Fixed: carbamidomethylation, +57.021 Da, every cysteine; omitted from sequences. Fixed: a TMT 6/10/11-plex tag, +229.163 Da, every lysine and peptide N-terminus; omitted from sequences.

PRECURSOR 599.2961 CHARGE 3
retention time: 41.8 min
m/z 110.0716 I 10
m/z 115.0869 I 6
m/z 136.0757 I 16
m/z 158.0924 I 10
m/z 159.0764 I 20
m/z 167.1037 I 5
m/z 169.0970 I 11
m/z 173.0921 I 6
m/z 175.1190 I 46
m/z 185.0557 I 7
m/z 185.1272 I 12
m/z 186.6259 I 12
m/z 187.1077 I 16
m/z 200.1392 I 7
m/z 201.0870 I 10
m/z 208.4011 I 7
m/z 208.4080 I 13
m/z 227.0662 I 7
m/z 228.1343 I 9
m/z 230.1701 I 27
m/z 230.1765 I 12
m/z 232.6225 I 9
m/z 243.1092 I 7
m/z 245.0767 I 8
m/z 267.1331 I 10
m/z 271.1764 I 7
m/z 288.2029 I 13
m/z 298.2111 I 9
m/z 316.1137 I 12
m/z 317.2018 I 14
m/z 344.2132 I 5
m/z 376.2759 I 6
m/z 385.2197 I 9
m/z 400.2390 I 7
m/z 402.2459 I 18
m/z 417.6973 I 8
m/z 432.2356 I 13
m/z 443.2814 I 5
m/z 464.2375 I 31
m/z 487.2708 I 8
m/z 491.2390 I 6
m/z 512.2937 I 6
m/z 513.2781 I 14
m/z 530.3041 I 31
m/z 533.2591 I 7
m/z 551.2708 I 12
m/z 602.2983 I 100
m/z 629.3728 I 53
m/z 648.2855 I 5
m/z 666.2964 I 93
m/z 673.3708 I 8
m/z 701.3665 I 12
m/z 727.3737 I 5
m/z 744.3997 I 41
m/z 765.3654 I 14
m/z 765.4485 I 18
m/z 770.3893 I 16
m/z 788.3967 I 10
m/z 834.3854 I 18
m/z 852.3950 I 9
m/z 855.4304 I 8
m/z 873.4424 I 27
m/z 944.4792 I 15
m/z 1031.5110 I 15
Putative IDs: {"SM[Oxidation]SDVSAEDVQNLR": 0.99}
Theoretical neutral mass: 1794.8621 Da | Mass error: +2.4 ppm | Matched intensity: 79% | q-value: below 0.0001 | Observed mass: 1794.866 Da | Residues whose order the peaks leave open: none
Ion assignments: 175.1190 (y1); 288.2029 (y2); 402.2459 (y3); 530.3041 (y4); 629.3728 (y5); 744.3997 (y6); 873.4424 (y7); 944.4792 (y8); 1031.5110 (y9); 317.2018 (b1); 464.2375 (b2); 551.2708 (b3); 666.2964 (b4); 765.3654 (b5); 852.3950 (b6); 158.0924 (y1-NH3); 271.1764 (y2-NH3); 385.2197 (y3-NH3); 512.2937 (y4-H2O); 513.2781 (y4-NH3); 727.3737 (y6-NH3); 855.4304 (y7-H2O); 400.2390 (b2-CH4SO); 487.2708 (b3-CH4SO); 533.2591 (b3-H2O); 602.2983 (b4-CH4SO); 648.2855 (b4-H2O); 701.3665 (b5-CH4SO); 788.3967 (b6-CH4SO); 834.3854 (b6-H2O); 159.0764 (internal SA); 169.0970 (internal VS-H2O); 173.0921 (internal AE-CO); 187.1077 (internal VS); 200.1392 (internal VQ-CO); 201.0870 (internal AE); 227.0662 (internal ED-H2O); 228.1343 (internal VQ); 243.1092 (internal QN); 245.0767 (internal ED); 316.1137 (internal AED); 230.1701 (intact tag)

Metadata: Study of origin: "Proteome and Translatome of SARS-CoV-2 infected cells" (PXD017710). Source organism: Homo sapiens. Conditions of this sample: run type: fraction series; material: cells; fraction: 2. Digestion protease: trypsin. Acquisition details: instrument Q Exactive HF, fragmentation HCD.